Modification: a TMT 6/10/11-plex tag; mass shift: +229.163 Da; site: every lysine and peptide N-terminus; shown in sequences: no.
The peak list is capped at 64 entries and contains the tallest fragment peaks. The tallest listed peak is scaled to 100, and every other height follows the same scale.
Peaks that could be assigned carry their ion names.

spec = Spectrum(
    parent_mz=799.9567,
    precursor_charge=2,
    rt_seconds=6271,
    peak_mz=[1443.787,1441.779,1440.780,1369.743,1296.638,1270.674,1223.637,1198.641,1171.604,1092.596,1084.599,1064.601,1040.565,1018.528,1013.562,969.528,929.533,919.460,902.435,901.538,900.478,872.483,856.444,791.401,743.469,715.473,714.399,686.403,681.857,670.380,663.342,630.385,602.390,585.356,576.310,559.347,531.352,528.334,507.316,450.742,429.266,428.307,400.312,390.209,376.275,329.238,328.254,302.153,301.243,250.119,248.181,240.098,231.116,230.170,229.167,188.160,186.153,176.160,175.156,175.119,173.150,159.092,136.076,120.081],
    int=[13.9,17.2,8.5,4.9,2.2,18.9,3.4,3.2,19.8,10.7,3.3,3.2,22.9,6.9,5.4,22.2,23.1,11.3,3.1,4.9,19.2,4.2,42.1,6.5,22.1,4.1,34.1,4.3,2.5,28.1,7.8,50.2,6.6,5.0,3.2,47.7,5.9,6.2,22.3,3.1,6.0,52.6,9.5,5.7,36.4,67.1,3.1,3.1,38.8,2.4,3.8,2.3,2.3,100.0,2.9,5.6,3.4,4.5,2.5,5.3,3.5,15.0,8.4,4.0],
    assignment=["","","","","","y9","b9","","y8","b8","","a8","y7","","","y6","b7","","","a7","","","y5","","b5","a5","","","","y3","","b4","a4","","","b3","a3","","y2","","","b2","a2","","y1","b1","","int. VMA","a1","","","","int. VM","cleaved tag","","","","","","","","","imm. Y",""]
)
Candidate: VVMALGEYMK, 0.99
PTMs: only the fixed ones; Monoisotopic mass: 1597.8978 Da; Explained intensity: 73%; Bond coverage: 8 of 9; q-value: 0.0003; Measured neutral mass: 1597.899 Da

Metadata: This sample is of Drosophila melanogaster origin. The sample: run type: fraction series; strain: w1118; material: thorax (skeletal muscle), male; mixed conditions: age 1 week and 8 weeks; fraction: 13. Enzyme used for proteolysis: trypsin. For these measurements the instrument was Orbitrap Fusion and fragmentation was done by HCD.